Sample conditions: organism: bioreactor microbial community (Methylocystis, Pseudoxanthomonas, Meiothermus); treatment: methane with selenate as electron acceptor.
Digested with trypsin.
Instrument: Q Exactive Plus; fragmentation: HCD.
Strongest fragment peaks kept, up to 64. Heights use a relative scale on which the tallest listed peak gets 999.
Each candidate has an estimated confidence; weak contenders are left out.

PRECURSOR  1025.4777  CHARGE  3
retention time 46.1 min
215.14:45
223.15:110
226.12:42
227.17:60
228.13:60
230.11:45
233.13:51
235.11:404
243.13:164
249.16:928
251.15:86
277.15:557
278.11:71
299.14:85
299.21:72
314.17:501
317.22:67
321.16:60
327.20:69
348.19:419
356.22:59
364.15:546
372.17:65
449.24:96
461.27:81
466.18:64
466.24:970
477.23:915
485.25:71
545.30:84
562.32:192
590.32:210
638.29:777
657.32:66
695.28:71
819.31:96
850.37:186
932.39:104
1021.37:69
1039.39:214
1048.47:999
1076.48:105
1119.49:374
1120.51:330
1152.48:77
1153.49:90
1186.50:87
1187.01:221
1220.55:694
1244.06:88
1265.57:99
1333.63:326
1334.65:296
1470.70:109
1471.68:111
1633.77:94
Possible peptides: none found
Observed mass: 3073.411 Da